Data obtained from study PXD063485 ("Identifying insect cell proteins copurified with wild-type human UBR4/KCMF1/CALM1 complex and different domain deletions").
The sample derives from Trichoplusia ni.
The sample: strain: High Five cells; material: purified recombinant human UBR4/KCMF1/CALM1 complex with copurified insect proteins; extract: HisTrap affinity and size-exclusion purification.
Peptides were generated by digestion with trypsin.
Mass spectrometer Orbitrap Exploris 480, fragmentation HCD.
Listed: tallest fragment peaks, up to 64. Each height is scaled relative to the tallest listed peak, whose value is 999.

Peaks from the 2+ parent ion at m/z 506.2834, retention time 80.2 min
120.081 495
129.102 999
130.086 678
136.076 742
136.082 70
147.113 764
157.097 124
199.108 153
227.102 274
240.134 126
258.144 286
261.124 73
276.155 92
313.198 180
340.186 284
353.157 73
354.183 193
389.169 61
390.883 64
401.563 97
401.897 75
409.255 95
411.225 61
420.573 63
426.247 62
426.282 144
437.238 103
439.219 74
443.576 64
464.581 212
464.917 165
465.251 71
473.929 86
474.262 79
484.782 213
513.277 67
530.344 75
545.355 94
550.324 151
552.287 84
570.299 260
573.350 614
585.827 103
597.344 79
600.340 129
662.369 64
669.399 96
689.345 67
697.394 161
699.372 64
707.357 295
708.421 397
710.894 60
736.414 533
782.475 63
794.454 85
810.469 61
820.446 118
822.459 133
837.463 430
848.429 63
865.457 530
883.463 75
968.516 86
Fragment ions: 147.11 y1; 276.16 y2; 439.22 y3; 699.37 y5; 157.10 b1; 313.20 b2; 426.28 b3; 573.35 b4; 736.41 b5; 865.46 b6; 130.09 y1-NH3; 258.14 y2-H2O; 837.46 y6-H2O; 409.26 b3-NH3; 848.43 b6-NH3; 129.10 a1; 545.36 a4; 708.42 a5; 120.08 imm F; 136.08 imm Y
Best hit: (+43.01)-LRIFYEK
Certainty: 0.85
Next best: none found
Modifications: carbamylation on the N-terminus | Error: -2.6 ppm | Protein match: 40S ribosomal protein S6 (LOC113503306, A0A7E5WJQ8) | Location: 24-30 | Organism: Trichoplusia ni | Order taken from the database: none